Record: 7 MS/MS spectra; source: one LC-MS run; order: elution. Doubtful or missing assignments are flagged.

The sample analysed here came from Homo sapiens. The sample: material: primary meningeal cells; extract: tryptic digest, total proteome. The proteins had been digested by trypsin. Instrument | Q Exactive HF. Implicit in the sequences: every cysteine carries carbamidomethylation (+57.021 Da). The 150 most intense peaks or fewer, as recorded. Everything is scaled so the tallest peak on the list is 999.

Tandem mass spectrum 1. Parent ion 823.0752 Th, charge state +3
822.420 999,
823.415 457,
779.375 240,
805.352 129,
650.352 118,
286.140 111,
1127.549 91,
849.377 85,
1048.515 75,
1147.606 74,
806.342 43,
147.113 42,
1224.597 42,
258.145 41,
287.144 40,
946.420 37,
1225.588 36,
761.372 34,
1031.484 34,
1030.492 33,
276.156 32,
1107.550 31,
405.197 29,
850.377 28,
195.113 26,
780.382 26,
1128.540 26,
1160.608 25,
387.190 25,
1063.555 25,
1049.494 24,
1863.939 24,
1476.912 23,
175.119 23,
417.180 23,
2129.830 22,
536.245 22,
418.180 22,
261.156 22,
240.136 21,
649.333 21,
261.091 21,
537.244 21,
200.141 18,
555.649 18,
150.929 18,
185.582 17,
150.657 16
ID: no confident match
Observed mass: 2466.204 Da

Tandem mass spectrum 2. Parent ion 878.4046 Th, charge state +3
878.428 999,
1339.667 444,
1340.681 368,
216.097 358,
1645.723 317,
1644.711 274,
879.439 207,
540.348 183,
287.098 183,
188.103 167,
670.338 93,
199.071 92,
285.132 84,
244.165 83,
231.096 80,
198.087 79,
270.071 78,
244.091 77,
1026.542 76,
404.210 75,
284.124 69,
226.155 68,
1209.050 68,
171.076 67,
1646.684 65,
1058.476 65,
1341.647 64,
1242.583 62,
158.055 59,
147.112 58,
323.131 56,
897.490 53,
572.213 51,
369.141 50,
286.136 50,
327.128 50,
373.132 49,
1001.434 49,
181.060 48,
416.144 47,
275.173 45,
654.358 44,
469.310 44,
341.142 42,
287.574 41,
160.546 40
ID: unassigned
Observed mass: 2632.192 Da

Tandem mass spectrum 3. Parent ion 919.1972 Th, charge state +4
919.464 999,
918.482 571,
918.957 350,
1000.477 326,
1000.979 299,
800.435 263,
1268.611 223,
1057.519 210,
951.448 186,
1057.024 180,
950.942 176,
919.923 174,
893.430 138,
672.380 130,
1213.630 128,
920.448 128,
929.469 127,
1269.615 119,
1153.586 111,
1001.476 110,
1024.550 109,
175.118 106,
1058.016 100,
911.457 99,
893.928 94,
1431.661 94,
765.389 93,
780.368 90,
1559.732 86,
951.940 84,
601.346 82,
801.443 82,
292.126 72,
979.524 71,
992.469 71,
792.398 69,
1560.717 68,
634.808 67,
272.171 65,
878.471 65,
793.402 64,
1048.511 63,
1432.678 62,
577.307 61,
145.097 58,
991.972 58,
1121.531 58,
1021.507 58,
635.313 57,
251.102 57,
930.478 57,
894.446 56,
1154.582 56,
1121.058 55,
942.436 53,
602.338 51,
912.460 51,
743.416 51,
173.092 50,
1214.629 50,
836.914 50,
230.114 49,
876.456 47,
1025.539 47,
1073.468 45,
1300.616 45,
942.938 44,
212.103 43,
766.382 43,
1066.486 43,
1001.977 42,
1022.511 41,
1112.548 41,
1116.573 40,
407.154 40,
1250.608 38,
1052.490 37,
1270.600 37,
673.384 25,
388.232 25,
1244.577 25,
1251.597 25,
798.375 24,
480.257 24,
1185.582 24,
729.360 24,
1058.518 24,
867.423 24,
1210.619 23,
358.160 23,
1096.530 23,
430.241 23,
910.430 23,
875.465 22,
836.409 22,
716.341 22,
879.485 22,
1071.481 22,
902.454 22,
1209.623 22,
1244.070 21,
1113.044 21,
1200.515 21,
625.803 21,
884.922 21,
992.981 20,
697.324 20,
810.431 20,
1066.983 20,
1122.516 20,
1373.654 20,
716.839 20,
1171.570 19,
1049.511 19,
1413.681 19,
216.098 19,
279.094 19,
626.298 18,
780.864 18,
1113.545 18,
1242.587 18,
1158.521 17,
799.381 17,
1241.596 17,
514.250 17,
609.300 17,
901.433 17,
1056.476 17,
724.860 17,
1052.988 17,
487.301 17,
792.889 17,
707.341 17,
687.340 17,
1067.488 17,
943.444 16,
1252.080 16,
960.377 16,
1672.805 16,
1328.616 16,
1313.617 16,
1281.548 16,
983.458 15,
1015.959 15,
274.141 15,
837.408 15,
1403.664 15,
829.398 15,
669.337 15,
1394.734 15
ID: not identified
Observed mass: 3672.760 Da

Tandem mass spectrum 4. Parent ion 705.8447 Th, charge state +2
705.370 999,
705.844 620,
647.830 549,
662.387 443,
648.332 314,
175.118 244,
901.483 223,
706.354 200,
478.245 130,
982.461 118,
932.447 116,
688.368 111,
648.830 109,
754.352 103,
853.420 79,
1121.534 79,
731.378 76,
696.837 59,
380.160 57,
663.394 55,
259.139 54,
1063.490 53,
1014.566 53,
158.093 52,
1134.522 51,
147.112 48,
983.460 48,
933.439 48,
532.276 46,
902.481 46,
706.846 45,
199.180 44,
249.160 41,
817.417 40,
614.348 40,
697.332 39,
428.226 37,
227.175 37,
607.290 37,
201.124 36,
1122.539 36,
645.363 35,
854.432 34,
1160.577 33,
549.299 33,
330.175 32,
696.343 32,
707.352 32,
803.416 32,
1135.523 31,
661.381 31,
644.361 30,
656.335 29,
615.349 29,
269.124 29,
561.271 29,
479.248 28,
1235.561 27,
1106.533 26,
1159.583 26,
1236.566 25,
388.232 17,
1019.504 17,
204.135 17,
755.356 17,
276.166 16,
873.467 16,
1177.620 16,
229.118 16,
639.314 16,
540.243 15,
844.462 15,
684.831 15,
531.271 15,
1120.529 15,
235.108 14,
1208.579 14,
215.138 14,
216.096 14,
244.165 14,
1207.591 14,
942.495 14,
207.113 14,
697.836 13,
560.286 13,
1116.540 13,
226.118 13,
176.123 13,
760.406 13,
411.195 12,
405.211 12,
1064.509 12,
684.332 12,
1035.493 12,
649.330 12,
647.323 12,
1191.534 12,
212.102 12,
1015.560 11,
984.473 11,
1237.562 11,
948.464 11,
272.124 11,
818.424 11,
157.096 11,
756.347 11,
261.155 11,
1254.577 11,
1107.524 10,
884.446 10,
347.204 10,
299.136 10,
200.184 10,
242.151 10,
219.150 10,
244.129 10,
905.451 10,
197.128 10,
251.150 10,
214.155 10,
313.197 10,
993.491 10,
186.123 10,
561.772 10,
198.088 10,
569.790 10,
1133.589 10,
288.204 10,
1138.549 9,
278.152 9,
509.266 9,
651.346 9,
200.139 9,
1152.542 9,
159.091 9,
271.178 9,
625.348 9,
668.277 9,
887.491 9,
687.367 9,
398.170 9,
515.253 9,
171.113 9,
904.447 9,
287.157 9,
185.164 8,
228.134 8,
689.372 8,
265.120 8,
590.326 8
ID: no confident match
Observed mass: 1409.675 Da
A peptide near this m/z would explain some peaks: DGVREVFEMATR (2+, m/z 705.34): y1 175.118, b3 272.124, y2 276.166, y3 347.204, b4 428.226, y4 478.245, y5 607.290, b6 656.335, y6 754.352, y7 853.420, b8 932.447, y8 982.461, b9 1063.490, b10 1134.522

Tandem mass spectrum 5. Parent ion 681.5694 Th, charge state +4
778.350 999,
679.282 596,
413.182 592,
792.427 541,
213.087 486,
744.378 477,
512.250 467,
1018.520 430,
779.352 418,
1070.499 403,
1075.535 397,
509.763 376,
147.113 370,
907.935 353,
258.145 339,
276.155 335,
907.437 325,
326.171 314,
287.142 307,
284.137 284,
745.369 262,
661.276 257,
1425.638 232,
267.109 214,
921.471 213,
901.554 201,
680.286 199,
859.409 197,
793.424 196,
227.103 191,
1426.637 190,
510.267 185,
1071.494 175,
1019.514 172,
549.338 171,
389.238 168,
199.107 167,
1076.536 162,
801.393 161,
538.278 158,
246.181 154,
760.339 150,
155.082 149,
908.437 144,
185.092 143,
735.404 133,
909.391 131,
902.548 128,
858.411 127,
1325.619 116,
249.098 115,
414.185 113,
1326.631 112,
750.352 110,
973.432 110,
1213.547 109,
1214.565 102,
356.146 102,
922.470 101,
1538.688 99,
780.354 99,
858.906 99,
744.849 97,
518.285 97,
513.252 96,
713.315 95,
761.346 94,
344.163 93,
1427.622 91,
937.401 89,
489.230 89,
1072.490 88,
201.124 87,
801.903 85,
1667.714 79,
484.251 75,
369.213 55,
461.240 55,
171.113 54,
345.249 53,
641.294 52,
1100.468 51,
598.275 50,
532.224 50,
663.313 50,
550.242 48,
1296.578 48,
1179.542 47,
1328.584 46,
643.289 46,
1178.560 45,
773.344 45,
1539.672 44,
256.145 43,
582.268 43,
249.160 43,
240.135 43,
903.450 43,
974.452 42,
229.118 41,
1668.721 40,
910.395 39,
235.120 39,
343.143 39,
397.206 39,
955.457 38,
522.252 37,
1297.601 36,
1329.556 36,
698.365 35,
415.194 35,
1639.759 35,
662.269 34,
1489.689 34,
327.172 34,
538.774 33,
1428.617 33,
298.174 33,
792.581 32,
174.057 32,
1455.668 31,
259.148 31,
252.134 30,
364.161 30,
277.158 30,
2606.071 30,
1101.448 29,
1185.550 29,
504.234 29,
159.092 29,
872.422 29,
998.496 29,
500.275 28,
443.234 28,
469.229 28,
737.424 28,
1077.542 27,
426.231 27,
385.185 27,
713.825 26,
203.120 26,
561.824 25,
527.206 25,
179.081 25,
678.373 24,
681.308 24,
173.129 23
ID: no peptide assigned
Observed mass: 2722.248 Da

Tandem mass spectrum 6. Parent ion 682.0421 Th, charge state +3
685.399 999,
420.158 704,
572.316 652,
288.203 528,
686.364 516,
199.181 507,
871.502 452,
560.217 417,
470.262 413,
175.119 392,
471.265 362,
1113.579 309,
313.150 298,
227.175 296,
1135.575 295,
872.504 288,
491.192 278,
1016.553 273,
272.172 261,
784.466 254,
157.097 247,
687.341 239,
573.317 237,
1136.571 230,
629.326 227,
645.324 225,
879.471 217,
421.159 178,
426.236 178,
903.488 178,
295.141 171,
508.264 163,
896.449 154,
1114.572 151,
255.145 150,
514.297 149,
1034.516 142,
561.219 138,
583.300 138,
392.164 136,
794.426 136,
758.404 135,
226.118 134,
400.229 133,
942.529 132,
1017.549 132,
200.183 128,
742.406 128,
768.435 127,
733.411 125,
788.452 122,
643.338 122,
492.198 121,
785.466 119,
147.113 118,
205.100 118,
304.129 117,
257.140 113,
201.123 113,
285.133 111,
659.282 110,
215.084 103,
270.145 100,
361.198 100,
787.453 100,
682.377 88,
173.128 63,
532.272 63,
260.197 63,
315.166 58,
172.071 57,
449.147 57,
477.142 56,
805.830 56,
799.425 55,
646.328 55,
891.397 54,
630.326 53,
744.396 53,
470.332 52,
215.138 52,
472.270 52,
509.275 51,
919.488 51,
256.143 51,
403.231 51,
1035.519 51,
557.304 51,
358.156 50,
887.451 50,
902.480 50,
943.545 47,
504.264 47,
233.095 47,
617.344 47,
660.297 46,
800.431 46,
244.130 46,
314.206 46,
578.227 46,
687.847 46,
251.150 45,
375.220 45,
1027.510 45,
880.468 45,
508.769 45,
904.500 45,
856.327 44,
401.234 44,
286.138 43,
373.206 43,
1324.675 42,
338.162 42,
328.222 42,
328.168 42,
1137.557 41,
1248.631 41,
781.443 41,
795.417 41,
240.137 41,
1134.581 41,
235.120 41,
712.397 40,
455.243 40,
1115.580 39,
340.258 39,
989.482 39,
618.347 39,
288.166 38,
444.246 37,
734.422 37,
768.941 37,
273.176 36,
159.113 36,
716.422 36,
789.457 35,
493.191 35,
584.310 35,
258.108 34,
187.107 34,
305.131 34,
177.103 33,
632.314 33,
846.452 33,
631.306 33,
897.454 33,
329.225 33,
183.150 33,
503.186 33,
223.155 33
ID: HFAVQVVDMLALHLPPEK 30%
Observed mass: 2043.104 Da
Ion assignments:
- 147.113: y1
- 187.107: y3²⁺
- 257.140: a2
- 285.133: b2
- 286.138: b2 isotope
- 338.162: b3-H2O
- 373.206: y3
- 444.246: y8-NH3²⁺
- 455.243: b4
- 470.262: y4
- 583.300: b5
- 781.443: b7
- 871.502: y16-H2O²⁺
- 896.449: b8
- 897.454: b8 isotope
- 1027.510: b9

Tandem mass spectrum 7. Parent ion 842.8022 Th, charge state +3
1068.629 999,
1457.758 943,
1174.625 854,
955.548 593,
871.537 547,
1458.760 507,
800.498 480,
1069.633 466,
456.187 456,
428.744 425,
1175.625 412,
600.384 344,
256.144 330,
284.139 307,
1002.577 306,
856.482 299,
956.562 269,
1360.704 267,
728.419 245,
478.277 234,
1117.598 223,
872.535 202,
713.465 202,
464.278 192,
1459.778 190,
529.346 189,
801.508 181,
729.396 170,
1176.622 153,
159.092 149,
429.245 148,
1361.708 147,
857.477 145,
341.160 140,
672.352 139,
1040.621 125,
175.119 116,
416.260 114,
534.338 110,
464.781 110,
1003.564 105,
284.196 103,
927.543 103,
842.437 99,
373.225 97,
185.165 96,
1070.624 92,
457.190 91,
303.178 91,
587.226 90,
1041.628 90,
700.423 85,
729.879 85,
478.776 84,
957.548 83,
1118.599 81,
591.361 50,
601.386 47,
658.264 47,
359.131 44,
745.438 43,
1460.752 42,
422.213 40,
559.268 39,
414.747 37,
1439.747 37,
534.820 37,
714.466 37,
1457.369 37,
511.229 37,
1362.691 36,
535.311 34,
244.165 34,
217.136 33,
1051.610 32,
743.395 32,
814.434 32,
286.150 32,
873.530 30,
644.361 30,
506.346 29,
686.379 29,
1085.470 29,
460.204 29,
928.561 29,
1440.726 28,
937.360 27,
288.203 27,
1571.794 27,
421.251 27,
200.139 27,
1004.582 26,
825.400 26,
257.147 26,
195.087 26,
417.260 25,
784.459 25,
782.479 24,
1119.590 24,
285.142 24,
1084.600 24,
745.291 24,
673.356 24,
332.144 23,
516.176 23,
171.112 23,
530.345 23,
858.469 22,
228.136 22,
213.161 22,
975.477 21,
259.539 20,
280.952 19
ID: no confident match
Observed mass: 2525.385 Da